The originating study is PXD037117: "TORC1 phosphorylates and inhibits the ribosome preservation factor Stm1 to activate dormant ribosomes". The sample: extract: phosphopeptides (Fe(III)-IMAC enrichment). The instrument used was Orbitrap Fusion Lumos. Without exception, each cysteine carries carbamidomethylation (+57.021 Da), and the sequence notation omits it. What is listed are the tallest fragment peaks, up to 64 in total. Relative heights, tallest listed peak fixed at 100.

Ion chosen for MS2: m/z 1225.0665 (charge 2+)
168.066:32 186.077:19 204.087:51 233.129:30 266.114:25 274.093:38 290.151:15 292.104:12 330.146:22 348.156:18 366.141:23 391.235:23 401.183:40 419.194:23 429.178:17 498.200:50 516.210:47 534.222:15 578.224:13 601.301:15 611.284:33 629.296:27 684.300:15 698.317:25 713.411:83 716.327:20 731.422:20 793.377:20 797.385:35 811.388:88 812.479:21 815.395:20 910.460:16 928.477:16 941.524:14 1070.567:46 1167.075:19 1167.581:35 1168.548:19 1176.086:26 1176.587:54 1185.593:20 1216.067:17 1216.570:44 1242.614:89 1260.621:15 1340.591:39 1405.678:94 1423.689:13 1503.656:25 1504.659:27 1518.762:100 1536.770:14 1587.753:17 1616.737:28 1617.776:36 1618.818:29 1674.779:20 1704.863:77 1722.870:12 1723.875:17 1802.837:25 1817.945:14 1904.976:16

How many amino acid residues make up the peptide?
21 residues long.

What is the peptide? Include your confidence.
EGPYSISVLYGDEEVPRS(+79.97)PFK
Estimated confidence: firm, 99%
Alternative assignments: none close

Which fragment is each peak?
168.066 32 ?
186.077 19 ?
204.087 51 ?
233.129 30 ?
266.114 25 b3-H2O
274.093 38 ?
290.151 15 ?
292.104 12 ?
330.146 22 PYS-H2O internal
348.156 18 PYS internal
366.141 23 ?
391.235 23 y3
401.183 40 ?
419.194 23 ?
429.178 17 b4-H2O
498.200 50 ?
516.210 47 b5-H2O
534.222 15 b5
578.224 13 ?
601.301 15 ?
611.284 33 ?
629.296 27 b6-H2O
684.300 15 ?
698.317 25 ?
713.411 83 y6-H3PO4
716.327 20 b7-H2O
731.422 20 ?
793.377 20 y6-H2O
797.385 35 ?
811.388 88 y6
812.479 21 y7-H3PO4
815.395 20 b8-H2O
910.460 16 y7
928.477 16 b9-H2O
941.524 14 y8-H3PO4
1070.567 46 y9-H3PO4
1167.075 19 ?
1167.581 35 ?
1168.548 19 y9
1176.086 26 parent-H3PO4++
1176.587 54 parent-H3PO4++ isotope
1185.593 20 y10-H3PO4
1216.067 17 parent-H2O++
1216.570 44 parent-NH3++
1242.614 89 y11-H3PO4
1260.621 15 ?
1340.591 39 y11
1405.678 94 y12-H3PO4
1423.689 13 ?
1503.656 25 y12
1504.659 27 y12 isotope
1518.762 100 y13-H3PO4
1536.770 14 ?
1587.753 17 ?
1616.737 28 y13
1617.776 36 ?
1618.818 29 ?
1674.779 20 ?
1704.863 77 y15-H3PO4
1722.870 12 ?
1723.875 17 ?
1802.837 25 y15
1817.945 14 y16-H3PO4
1904.976 16 y17-H3PO4

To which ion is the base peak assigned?
It is y13-H3PO4 at m/z 1518.762: the last 13 residues (LYGDEEVPRSPFK), charge 1+ after loss of phosphoric acid.

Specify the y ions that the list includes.
y3, y6, y7, y9, y11, y12, y13 and y15.

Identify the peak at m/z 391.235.
What appears at m/z 391.235 is y3, namely the last 3 residues (PFK), charge 1+.

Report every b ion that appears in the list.
b5.